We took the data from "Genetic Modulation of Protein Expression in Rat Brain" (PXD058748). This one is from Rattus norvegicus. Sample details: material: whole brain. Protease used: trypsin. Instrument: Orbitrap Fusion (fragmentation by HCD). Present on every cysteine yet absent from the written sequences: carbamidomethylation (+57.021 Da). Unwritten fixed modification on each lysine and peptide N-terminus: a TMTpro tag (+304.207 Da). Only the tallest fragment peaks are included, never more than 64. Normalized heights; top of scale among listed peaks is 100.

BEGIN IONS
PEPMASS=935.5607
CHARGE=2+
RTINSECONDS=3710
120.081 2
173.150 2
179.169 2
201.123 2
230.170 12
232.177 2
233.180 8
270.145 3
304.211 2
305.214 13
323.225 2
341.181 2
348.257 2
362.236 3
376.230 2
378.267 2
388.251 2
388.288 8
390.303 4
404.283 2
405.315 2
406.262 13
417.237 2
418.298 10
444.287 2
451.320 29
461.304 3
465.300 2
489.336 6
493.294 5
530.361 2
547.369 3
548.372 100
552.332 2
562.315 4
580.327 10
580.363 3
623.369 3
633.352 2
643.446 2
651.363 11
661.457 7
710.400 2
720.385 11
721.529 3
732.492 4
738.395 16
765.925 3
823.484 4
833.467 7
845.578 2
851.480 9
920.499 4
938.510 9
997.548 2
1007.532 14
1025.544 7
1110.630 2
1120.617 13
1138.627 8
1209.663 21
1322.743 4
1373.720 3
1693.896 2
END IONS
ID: TSSASLSSLALPK
Est. probability: 99%
Monoisotopic mass: 1869.1068 Da | Cleavages seen: 12 of 12 | Order not fixed by the main ion series: none
Assigned peaks:
ion	m/z
internal SL	201.12
intact tag	305.21
a1	378.27
b1	406.26
y1	451.32
a2	465.30
b2	493.29
y2-18	530.36
y2	548.37
a3	552.33
b3-18	562.32
b3	580.33
a4	623.37
b4-18	633.35
y3-18	643.45
b4	651.36
y3	661.46
a5	710.40
b5-18	720.39
y4	732.49
b5	738.40
a6	823.48
b6-18	833.47
y5	845.58
b6	851.48
b7-18	920.50
b7	938.51
a8	997.55
b8-18	1007.53
b8	1025.54
a9	1110.63
b9-18	1120.62
b9	1138.63
b10	1209.66
b11	1322.74